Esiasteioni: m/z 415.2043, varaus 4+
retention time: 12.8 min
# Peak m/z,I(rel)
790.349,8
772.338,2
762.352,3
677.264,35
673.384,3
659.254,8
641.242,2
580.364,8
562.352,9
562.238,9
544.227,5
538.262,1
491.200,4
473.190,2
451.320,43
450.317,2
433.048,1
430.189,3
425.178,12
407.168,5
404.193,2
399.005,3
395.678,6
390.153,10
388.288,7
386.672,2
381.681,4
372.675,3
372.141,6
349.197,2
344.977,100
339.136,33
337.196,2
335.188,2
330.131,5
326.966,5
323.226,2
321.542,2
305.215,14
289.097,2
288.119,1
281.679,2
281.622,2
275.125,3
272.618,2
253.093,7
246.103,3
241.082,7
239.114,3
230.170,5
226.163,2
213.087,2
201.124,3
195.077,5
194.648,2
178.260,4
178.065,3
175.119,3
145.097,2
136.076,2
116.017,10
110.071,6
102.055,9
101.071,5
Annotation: immonium Q 101.07; immonium E 102.06; immonium H 110.07; y1++ 226.16; internal HT 239.11; b4++ 246.10; b2 253.09; b5-H2O++ 272.62; internal HH 275.13; b5++ 281.62; y2-H2O++ 281.68; internal TAD 288.12; internal C[+57.0215]Q 289.10; tag ion 305.22; b6-H2O++ 330.13; b6++ 339.14; b3-H2O 372.14; b7-H2O++ 386.67; b3 390.15; b7++ 395.68; internal HTAD 425.18; y1 451.32; b4-H2O 473.19; b4 491.20; b5-H2O 544.23; b5 562.24; y2-H2O 562.35; y2 580.36; b6-H2O 659.25; b6 677.26; a7 762.35; b7-H2O 772.34; b7 790.35
Top candidate: DHHTADLC[+57.0215]QEK[+304.2071] (confidence 0.99)
Calculated monoisotopic mass: 1656.7851 Da; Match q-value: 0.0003; Source protein: Protein-glutamine gamma-glutamyltransferase 2 (Tgm2, P21981); Residues: 20-30; Stretches of unproven order: D1-H2, C8-Q9

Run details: The sample analysed here came from Mus musculus. Experimental condition: material: heart. Protein digestion was performed with trypsin. Mass spectrometer: Orbitrap Fusion Lumos. Fragmentation method: HCD.